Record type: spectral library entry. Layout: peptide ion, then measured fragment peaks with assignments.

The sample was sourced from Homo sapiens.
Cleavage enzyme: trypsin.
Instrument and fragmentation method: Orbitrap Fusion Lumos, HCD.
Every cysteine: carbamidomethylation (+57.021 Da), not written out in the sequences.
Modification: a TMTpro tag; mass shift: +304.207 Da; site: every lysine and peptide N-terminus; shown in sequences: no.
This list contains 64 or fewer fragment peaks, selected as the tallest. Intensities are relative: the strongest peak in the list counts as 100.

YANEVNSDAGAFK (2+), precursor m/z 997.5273
160.770 1
178.406 100
178.412 48
183.137 1
186.123 1
187.600 1
199.788 2
210.058 1
214.831 1
215.690 1
230.170 5
231.298 1
244.356 1
263.665 1
263.728 1
269.108 2
272.172 10
305.214 4 whole tag
321.187 1
346.393 1
389.009 1
394.196 1
440.283 3 a1+
451.320 8 y1+
468.279 5 b1+
497.221 1
501.409 2
539.315 4 b2+
572.479 1
598.390 3 y2+
646.097 1
651.630 2
653.358 4 b3+
669.426 3 y3+
726.447 4 y4+
754.406 2 a4+
761.935 2
782.401 8 b4+
797.483 9 y5+
871.081 2
881.471 6 b5+
912.513 2 y6+
929.374 4
965.504 4
988.528 2 parent-H2O++
989.014 5 parent-NH3++
995.513 3 b6+
999.544 4 y7+
1042.464 2
1113.586 3 y8+
1197.571 8 b8+
1268.609 4 b9+
1325.632 3 b10+
1385.863 2
1396.666 3 b11+
1410.941 2
1605.286 2
1805.860 2
1820.906 2
1821.616 6
1832.912 3
1833.911 5
1836.912 3
1837.916 7
Probability correct: 99%